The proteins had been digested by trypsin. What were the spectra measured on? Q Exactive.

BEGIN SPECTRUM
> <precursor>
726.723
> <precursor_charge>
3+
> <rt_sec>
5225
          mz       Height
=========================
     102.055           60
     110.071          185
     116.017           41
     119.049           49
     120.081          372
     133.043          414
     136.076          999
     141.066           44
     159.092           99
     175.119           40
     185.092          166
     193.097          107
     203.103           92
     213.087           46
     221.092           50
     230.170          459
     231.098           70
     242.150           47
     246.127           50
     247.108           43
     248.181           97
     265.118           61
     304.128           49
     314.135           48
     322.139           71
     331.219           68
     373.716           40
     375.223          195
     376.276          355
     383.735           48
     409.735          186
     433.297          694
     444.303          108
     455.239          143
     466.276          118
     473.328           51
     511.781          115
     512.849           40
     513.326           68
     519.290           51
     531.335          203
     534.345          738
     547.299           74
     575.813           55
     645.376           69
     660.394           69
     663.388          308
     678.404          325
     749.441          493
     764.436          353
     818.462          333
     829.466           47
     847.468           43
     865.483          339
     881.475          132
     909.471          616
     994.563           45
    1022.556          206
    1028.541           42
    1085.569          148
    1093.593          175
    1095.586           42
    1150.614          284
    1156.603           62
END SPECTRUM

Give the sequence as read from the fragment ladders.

The precursor appears at m/z 726.723 with charge 3+; its neutral mass is 2177.147 Da.

y ions, from the C-terminus, starting at water plus a proton (19.018):
y1 376.276: +357.258 = K(+229.16)
y2 433.297: +57.021 = G
y3 534.345: +101.048 = T
y4 663.388: +129.043 = E
y5 764.436: +101.048 = T
y6 865.483: +101.047 = T
y7 1028.541: +163.058 = Y
y8 1085.569: +57.028 = G
y9 1156.603: +71.034 = A
Delta mass, final y ion to intact peptide (MH+): 1021.55 = unidentified residues

b series, read from the N-terminus, starting from a proton (1.007):
b1 331.219: +330.212 = T with the terminal +229.16
b2 444.303: +113.084 = L/I
b3 531.335: +87.032 = S
b4 678.404: +147.069 = F
b5 749.441: +71.037 = A
b6 909.471: +160.030 = C(+57.02)
b7 1022.556: +113.085 = L/I
b8 1093.593: +71.037 = A
b9 1150.614: +57.021 = G

Assigned peptide (tmt)-TLSFAC(cam)LAGYTTETGK(tmt), theoretical mass 2177.144 Da. The ladders do not distinguish L from I.

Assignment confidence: 99%
Peaks accounted for:
mz,ion
102.055,immonium E
120.081,immonium F
133.043,immonium C(cam)
136.076,immonium Y
185.092,int TT-H2O
193.097,int GY-CO
203.103,int TT
213.087,int TE-H2O
221.092,int GY
230.170,cleaved tag
231.098,int TE
242.150,int LAG
247.108,int YT-H2O
265.118,int YT
304.128,int GYT-H2O
322.139,int GYT
331.219,b1
373.716,y5-H2O^2
376.276,y1
433.297,y2
444.303,b2
513.326,b3-H2O
531.335,b3
534.345,y3
645.376,y4-H2O
660.394,b4-H2O
663.388,y4
678.404,b4
749.441,b5
764.436,y5
847.468,y6-H2O
865.483,y6
881.475,a6
909.471,b6
994.563,a7
1022.556,b7
1028.541,y7
1085.569,y8
1093.593,b8
1150.614,b9
1156.603,y9